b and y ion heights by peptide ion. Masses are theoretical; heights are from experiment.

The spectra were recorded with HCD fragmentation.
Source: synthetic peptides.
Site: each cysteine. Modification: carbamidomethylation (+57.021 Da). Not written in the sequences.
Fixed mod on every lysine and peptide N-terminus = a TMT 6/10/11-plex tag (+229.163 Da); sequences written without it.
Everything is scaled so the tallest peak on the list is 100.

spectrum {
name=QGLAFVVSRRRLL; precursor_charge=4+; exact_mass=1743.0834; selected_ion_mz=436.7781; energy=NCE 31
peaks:
[415.250, 100] = b2;
[573.367, 40] = y9^2;
[528.334, 36] = b3;
[608.885, 36] = y10^2;
[120.081, 26] = imm. F;
[499.833, 25] = y8^2;
[599.371, 22] = b4;
[358.229, 18] = b1;
[382.580, 13] = y9^3;
[450.299, 12] = y7^2;
[406.259, 11] = y10^3;
[132.102, 7] = y1;
[693.938, 4] = y12^2;
[333.558, 3] = y8^3;
[401.287, 3] = y3;
[500.642, 3] = b11^3;
[746.440, 2] = b5;
[443.954, 1] = y11^3;
[462.961, 1] = y12^3;
[538.337, 1] = b12^3
}

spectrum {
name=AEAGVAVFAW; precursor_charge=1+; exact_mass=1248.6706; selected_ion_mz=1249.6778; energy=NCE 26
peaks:
[827.482, 100] = b7;
[1045.588, 87] = b9;
[974.551, 79] = b8;
[728.414, 61] = b6;
[657.377, 42] = b5;
[501.287, 12] = b3;
[558.308, 12] = b4;
[430.250, 9] = b2;
[301.207, 3] = b1;
[949.478, 1] = y9
}

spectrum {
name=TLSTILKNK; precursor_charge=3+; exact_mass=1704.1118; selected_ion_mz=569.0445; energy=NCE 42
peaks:
[376.276, 100] = y1;
[490.319, 36] = y2;
[331.218, 34] = b1;
[444.302, 32] = b2;
[745.466, 25] = b5;
[531.334, 21] = b3;
[632.382, 21] = b4;
[631.416, 19] = y7^2;
[858.550, 16] = b6;
[687.958, 13] = y8^2;
[587.900, 12] = y6^2;
[847.577, 12] = y3;
[960.661, 12] = y4;
[480.834, 11] = y4^2;
[665.429, 9] = b8^2;
[424.292, 8] = y3^2
}

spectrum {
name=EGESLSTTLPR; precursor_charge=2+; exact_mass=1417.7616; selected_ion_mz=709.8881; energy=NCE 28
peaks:
[545.277, 100] = b3;
[359.213, 98] = b1;
[874.499, 98] = y8;
[1060.563, 92] = y10;
[1147.604, 88] = b9;
[272.172, 80] = y2;
[1034.520, 58] = b8;
[175.119, 57] = y1;
[416.234, 47] = b2;
[674.383, 45] = y6;
[745.393, 43] = b5;
[832.425, 38] = b6;
[1003.542, 35] = y9;
[1244.657, 32] = b10;
[632.309, 28] = b4;
[787.467, 28] = y7;
[933.473, 28] = b7;
[486.303, 25] = y4;
[385.256, 20] = y3;
[587.351, 10] = y5
}

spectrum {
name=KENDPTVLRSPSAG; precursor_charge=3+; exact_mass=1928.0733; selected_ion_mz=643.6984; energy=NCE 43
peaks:
[473.274, 100] = b4^2;
[984.547, 64] = y10;
[572.324, 25] = b6^2;
[621.858, 14] = b7^2;
[358.739, 12] = b2^2;
[887.495, 12] = y9;
[415.760, 11] = b3^2;
[331.161, 8] = y4;
[687.378, 6] = y7;
[294.218, 5] = b1^2;
[418.193, 5] = y5;
[574.294, 5] = y6;
[678.400, 5] = b8^2;
[786.447, 5] = y8;
[521.800, 4] = b5^2;
[945.541, 4] = b4;
[147.076, 3] = y2;
[234.108, 2] = y3;
[587.428, 2] = b1
}

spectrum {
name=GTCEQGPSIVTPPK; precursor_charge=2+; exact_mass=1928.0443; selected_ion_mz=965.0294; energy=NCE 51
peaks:
[376.276, 100] = y1;
[473.328, 97] = y2;
[677.313, 80] = b4;
[548.270, 71] = b3;
[388.239, 59] = b2;
[287.192, 54] = b1;
[805.371, 49] = b5;
[862.393, 41] = b6;
[570.381, 22] = y3;
[1046.477, 8] = b8;
[959.445, 4] = b7;
[671.429, 2] = y4
}

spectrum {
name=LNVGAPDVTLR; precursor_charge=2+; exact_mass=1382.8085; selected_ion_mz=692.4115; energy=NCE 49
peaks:
[175.119, 100] = y1;
[457.297, 79] = b2;
[488.319, 69] = y4;
[613.387, 58] = b4;
[343.254, 55] = b1;
[684.424, 31] = b5;
[556.366, 22] = b3;
[896.504, 21] = b7;
[288.203, 16] = y2;
[389.251, 9] = y3;
[700.399, 8] = y6;
[828.457, 7] = y8;
[302.177, 3] = y5^2;
[927.526, 3] = y9;
[1041.569, 3] = y10;
[603.346, 2] = y5
}

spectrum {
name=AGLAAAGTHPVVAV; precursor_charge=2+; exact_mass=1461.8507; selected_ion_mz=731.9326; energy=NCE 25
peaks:
[637.875, 100] = b12^2;
[673.393, 68] = b13^2;
[588.340, 58] = b11^2;
[484.313, 22] = y5;
[979.552, 20] = b9;
[490.280, 19] = b9^2;
[842.493, 6] = b8;
[538.806, 5] = b10^2;
[288.192, 2] = y3;
[613.387, 2] = b5;
[621.372, 2] = y6;
[684.424, 2] = b6;
[301.207, 1] = b1;
[471.313, 1] = b3;
[542.350, 1] = b4;
[741.446, 1] = b7
}

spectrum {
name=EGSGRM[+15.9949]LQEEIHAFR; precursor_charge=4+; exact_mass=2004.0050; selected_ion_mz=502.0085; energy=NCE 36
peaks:
[265.645, 100] = y4^2;
[393.224, 85] = y3;
[530.283, 63] = y4;
[322.187, 43] = y2;
[681.830, 30] = b10^2;
[175.119, 22] = y1;
[617.308, 15] = b9^2;
[488.758, 12] = b7^2;
[552.787, 11] = b8^2;
[643.367, 11] = y5;
[358.698, 9] = b5^2;
[738.372, 7] = b11^2;
[359.213, 6] = b1;
[432.216, 6] = b6^2;
[451.230, 4] = y7^2;
[772.410, 4] = y6;
[386.709, 3] = y6^2;
[416.234, 3] = b2;
[503.266, 3] = b3;
[560.288, 3] = b4;
[901.453, 3] = y7;
[515.259, 1] = y8^2;
[538.270, 1] = b12^3
}

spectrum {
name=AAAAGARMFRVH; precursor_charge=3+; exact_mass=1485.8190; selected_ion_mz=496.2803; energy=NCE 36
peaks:
[156.077, 100] = y1;
[443.282, 33] = b3;
[571.340, 26] = b5;
[514.319, 16] = b4;
[689.355, 14] = y5;
[301.207, 13] = b1;
[558.315, 12] = y4;
[372.244, 11] = b2;
[255.145, 10] = y2;
[399.743, 10] = b7^2;
[538.797, 9] = b9^2;
[593.817, 7] = y11^2;
[642.377, 6] = b6;
[345.181, 5] = y5^2;
[616.848, 5] = b10^2;
[411.246, 4] = y3;
[465.263, 3] = b8^2
}

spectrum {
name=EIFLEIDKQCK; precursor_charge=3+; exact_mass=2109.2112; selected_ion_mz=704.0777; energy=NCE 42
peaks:
[359.213, 100] = b1;
[472.297, 50] = b2;
[619.365, 46] = b3;
[511.315, 38] = y4^2;
[376.276, 25] = y1;
[536.306, 25] = y2;
[732.449, 25] = b4;
[861.492, 24] = b5;
[664.365, 20] = y3;
[1089.603, 13] = b7;
[625.371, 7] = y6^2;
[974.576, 5] = b6;
[1136.650, 5] = y5;
[746.434, 4] = y8^2;
[819.968, 4] = y9^2;
[1021.623, 4] = y4;
[568.829, 3] = y5^2;
[689.892, 3] = y7^2;
[723.934, 3] = b8^2;
[1249.734, 3] = y6;
[787.963, 2] = b9^2;
[876.510, 2] = y10^2;
[1378.776, 2] = y7
}

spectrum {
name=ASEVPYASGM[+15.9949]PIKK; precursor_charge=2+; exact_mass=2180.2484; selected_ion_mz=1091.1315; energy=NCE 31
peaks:
[616.350, 100] = b4;
[517.282, 51] = b3;
[1565.913, 29] = y10;
[783.460, 24] = y10^2;
[943.670, 24] = y4;
[947.504, 15] = b7;
[376.276, 14] = y1;
[733.534, 11] = y2;
[876.466, 11] = b6;
[1034.536, 11] = b8;
[1234.759, 10] = y7;
[301.207, 8] = b1;
[903.497, 7] = b13^2;
[941.031, 7] = y13^2;
[1238.592, 7] = b10;
[832.994, 6] = y11^2;
[713.403, 5] = b5;
[1147.727, 5] = y6;
[388.239, 4] = b2
}

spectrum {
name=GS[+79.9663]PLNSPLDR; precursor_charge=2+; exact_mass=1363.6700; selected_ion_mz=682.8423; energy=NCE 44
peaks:
[175.119, 100] = y1;
[287.192, 31] = b1;
[500.283, 17] = y4;
[911.495, 11] = y8;
[587.315, 9] = y5;
[290.146, 7] = y2;
[454.190, 5] = b2;
[701.358, 5] = y6;
[664.327, 3] = b4;
[814.442, 1] = y7
}